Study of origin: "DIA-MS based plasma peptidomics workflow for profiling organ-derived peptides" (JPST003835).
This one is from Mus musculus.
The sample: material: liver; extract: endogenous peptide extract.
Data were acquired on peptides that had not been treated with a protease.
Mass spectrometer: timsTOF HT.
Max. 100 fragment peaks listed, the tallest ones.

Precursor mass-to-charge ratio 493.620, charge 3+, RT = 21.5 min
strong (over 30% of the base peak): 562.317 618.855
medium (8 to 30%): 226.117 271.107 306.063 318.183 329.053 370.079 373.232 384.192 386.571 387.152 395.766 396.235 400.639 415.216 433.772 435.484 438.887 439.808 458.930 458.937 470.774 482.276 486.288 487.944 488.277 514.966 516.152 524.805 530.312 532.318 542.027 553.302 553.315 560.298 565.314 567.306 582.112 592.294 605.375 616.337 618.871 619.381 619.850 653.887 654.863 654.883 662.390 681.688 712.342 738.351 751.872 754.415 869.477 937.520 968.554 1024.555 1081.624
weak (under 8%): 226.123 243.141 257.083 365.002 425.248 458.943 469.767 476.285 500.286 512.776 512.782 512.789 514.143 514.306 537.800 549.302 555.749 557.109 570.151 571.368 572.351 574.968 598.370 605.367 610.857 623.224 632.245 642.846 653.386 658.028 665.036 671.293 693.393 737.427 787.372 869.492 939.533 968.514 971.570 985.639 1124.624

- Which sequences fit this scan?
  1. NKIVSGNLRILDH - 99%

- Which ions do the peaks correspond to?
  b2-NH3 at 226.117 | b2 at 243.141 | y2 at 271.107 | y5-H2O 2+ at 318.183 | y3 at 384.192 | precursor-NH3 3+ at 487.944 | y9 2+ at 512.782 | y10-H2O 2+ at 553.315 | y10 2+ at 562.317 | y11 2+ at 618.855 | y5 at 653.386 | b12-NH3 2+ at 653.887 | b12 2+ at 662.390 | y8 at 937.520 | y9 at 1024.555

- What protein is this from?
  UTP--glucose-1-phosphate uridylyltransferase (Ugp2, Q91ZJ5), residues 496 to 508.

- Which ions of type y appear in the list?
  y2, y3, y5, y8, y9, y10 and y11.

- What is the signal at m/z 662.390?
  At m/z 662.390 the ion is b12 2+, which denotes the first 12 residues (NKIVSGNLRILD), charge 2+.